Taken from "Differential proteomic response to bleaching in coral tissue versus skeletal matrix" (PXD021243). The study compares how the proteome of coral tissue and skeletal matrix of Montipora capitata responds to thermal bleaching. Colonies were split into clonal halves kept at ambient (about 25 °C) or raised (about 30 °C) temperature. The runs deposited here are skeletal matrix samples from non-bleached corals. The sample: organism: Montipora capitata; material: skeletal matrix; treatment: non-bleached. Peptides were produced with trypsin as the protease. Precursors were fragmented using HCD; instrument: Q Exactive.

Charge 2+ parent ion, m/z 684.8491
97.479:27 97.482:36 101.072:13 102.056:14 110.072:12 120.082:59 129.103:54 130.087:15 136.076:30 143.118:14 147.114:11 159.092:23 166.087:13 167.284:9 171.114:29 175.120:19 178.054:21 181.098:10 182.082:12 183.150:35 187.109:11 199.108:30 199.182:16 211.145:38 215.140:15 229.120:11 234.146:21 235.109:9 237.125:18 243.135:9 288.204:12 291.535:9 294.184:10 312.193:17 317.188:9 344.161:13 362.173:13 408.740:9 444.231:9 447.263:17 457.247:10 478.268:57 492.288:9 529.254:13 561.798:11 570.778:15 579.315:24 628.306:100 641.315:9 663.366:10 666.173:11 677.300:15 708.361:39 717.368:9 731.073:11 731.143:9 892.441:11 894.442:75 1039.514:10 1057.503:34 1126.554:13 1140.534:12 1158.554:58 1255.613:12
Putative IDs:
1. LPTYWETPFSK	confident, 99%
PTMs: none
Calculated mass: 1367.6762 Da
Precursor mass error: +5.5 ppm
Intensity explained: 67%
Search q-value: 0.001
Precursor neutral mass: 1367.684 Da
Order not fixed by the main ion series: P8-F9
Fragment ions: immonium E at 102.06, immonium F at 120.08, y1-H2O at 129.10, y1-NH3 at 130.09, immonium Y at 136.08, y1 at 147.11, immonium W at 159.09, PT-CO internal at 171.11, PT-H2O internal at 181.10, a2 at 183.15, PT internal at 199.11, b2 at 211.15, y2 at 234.15, FS internal at 235.11, b3-H2O at 294.18, b3 at 312.19, PTY-H2O internal at 344.16, PTY internal at 362.17, b4-H2O at 457.25, y4 at 478.27, y8++ at 529.25, y9-H2O++ at 570.78, y5 at 579.32, y10++ at 628.31, PTYWE internal at 677.30, y6 at 708.36, y7 at 894.44, y8 at 1057.50, y9-H2O at 1140.53, y9 at 1158.55, y10 at 1255.61